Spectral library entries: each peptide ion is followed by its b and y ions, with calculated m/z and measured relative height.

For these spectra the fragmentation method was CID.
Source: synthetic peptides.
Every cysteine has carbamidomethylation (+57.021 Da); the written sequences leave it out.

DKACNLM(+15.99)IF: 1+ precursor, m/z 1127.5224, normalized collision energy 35
426.206 | 0.02 [y3]
475.197 | 0.04 [b4]
539.290 | 0.01 [y4]
589.240 | 0.08 [b5]
653.333 | 0.02 [y5]
702.324 | 0.34 [b6]
813.363 | 0.06 [y6]
849.359 | 0.22 [b7]
884.400 | 0.05 [y7]
962.443 | 1.00 [b8]
1012.495 | 0.31 [y8]

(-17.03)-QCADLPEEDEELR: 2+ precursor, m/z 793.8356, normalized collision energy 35
272.070 | 0.04 [b2]
288.203 | 0.01 [y2]
343.107 | 0.04 [b3]
417.246 | 0.02 [y3]
458.134 | 0.38 [b4]
508.730 | 0.01 [y8(2+)]
546.288 | 0.03 [y4]
565.272 | 0.05 [y9(2+)]
571.218 | 0.29 [b5]
658.304 | 0.03 [y11(2+)]
661.315 | 0.06 [y5]
738.320 | 0.01 [y12(2+)]
919.400 | 0.01 [y7]
926.356 | 0.03 [b8]
1016.453 | 1.00 [y8]
1129.537 | 0.03 [y9]
1170.426 | 0.01 [b10]
1244.564 | 0.01 [y10]
1299.468 | 0.01 [b11]
1412.552 | 0.03 [b12]

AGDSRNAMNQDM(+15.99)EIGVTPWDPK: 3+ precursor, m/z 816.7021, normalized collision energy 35
244.093 | 0.08 [b3]
359.193 | 0.04 [y3]
372.190 | 0.01 [y6(2+)]
402.177 | 0.06 [b8(2+)]
459.198 | 0.01 [b9(2+)]
487.226 | 0.03 [b5]
506.777 | 0.03 [y9(2+)]
523.228 | 0.05 [b10(2+)]
545.272 | 0.03 [y4]
571.298 | 0.05 [y10(2+)]
580.741 | 0.06 [b11(2+)]
601.269 | 0.04 [b6]
642.325 | 0.51 [y5]
644.816 | 0.07 [y11(2+)]
654.259 | 0.10 [b12(2+)]
672.306 | 0.10 [b7]
702.329 | 0.05 [y12(2+)]
718.780 | 0.48 [b13(2+)]
743.372 | 0.74 [y6]
766.359 | 0.36 [y13(2+)]
775.322 | 0.78 [b14(2+)]
803.346 | 0.25 [b8]
823.380 | 0.01 [y14(2+)]
842.441 | 0.14 [y7]
853.367 | 0.49 [b16(2+)]
888.900 | 0.03 [y15(2+)]
899.462 | 1.00 [y8]
903.891 | 0.58 [b17(2+)]
917.389 | 0.08 [b9]
924.419 | 0.05 [y16(2+)]
952.417 | 0.04 [b18(2+)]
981.440 | 0.04 [y17(2+)]
1012.546 | 0.22 [y9]
1045.448 | 0.30 [b10]
1059.491 | 0.04 [y18(2+)]
1102.970 | 0.75 [b20(2+)]
1141.589 | 0.08 [y10]
1151.497 | 0.06 [b21(2+)]
1160.475 | 0.08 [b11]
1189.031 | 0.02 [y21(2+)]
1288.624 | 0.05 [y11]
1307.510 | 0.02 [b12]
1403.651 | 0.04 [y12]
1436.553 | 0.02 [b13]
1549.637 | 0.02 [b14]
1705.727 | 0.02 [b16]

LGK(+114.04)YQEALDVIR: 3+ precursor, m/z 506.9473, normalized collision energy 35
171.113 | 0.02 [b2]
175.119 | 0.12 [y1]
288.203 | 0.22 [y2]
308.195 | 0.16 [y5(2+)]
343.713 | 0.13 [y6(2+)]
352.690 | 0.14 [b5(2+)]
387.271 | 0.68 [y3]
408.235 | 0.15 [y7(2+)]
413.251 | 0.11 [b3]
417.211 | 0.28 [b6(2+)]
452.730 | 0.59 [b7(2+)]
472.264 | 0.07 [y8(2+)]
502.298 | 0.30 [y4]
553.796 | 0.07 [y9(2+)]
566.785 | 0.23 [b9(2+)]
576.314 | 0.08 [b4]
615.382 | 1.00 [y5]
616.320 | 0.48 [b10(2+)]
672.862 | 0.03 [b11(2+)]
674.865 | 0.12 [y10(2+)]
686.420 | 0.32 [y6]
703.375 | 0.16 [y11(2+)]
704.373 | 0.20 [b5]
815.462 | 0.15 [y7]
833.415 | 0.10 [b6]
904.452 | 0.16 [b7]

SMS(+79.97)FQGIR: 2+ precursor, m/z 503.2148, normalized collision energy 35
175.119 | 0.17 [y1]
219.080 | 0.33 [b2]
288.203 | 0.11 [y2]
310.679 | 0.03 [y5(2+)]
345.224 | 1.00 [y3]
386.078 | 0.10 [b3]
394.179 | 0.06 [y6(2+)]
459.699 | 0.13 [y7(2+)]
473.283 | 0.36 [y4]
620.352 | 0.20 [y5]
661.205 | 0.13 [b5]
718.227 | 0.05 [b6]
787.350 | 0.99 [y6]
831.311 | 0.07 [b7]